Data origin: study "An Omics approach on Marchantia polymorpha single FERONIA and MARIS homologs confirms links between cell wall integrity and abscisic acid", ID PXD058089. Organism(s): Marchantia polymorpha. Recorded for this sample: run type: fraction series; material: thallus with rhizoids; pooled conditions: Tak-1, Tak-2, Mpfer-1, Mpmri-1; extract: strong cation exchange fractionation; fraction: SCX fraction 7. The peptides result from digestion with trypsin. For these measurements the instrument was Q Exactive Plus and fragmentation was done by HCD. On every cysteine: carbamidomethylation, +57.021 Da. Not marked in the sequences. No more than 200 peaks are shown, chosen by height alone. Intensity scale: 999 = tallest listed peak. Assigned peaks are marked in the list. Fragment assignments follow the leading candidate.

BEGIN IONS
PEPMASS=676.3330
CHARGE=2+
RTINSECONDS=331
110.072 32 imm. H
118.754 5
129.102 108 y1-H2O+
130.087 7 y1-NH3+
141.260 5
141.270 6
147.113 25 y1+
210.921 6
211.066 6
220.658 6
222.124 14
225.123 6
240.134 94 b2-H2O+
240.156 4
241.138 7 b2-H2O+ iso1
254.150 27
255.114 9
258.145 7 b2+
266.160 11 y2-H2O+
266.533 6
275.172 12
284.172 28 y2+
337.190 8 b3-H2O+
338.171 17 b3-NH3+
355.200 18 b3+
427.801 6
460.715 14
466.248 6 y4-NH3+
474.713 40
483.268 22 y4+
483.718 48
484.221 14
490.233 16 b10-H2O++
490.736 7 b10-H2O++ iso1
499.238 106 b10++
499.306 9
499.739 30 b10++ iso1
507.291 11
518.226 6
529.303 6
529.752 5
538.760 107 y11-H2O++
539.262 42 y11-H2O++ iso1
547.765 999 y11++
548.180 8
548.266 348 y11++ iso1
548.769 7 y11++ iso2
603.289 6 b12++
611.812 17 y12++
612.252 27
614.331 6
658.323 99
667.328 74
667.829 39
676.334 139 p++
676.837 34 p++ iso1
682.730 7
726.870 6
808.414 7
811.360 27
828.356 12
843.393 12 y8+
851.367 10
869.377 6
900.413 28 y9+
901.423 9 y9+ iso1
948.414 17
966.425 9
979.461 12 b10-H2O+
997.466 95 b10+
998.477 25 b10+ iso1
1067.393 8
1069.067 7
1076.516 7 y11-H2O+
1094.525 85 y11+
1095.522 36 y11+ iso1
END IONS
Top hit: EKPPGGTSDQAHK - 99%
Modifications: none
Formula: C56H90N18O21
Matched intensity: 80%
Bonds covered: 9 of 12
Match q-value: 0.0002
Source protein: S1 motif domain-containing protein (AXG93_4448s1170, A0A176VE59)
Organism: Marchantia polymorpha